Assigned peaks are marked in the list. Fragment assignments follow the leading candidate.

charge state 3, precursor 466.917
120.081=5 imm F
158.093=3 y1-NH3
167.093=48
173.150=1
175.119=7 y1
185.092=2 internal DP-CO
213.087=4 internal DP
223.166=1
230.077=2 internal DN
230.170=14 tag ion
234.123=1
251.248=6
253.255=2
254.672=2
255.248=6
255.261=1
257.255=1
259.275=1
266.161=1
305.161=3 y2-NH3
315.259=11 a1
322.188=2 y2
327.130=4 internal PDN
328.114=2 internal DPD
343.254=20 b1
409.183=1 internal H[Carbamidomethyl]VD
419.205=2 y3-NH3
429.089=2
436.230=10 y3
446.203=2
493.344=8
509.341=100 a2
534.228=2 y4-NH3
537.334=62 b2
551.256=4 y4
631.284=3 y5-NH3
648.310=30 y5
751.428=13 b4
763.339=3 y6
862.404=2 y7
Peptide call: [TMT6plex]-LH[Carbamidomethyl]VDPDNFR [90%]
Modified residues: a TMT 6/10/11-plex tag on the N-terminus and carbamidomethylation on H2
Molecular formula: C59[13C]4H96N17[15N]O18
Intensity explained: 78%
Bonds covered: 8 of 8
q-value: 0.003
Observed mass: 1397.729 Da
Residues whose order the peaks leave open: none

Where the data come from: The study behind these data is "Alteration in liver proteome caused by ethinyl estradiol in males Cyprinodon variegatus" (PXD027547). The biological material was derived from Cyprinodon variegatus. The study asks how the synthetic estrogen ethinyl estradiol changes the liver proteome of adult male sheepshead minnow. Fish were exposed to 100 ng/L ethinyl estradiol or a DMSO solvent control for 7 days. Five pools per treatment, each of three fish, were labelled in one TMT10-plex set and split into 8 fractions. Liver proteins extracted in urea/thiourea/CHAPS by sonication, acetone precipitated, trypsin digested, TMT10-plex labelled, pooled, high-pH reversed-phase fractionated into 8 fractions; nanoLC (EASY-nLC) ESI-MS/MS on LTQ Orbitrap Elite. Experimental condition: run type: fraction series; material: liver; sex: male; TMT mix: 5 ethinyl estradiol 100 ng/L pools and 5 solvent control (DMSO) pools; time: 7 days exposure. Digested with trypsin. Instrument: LTQ Orbitrap Elite.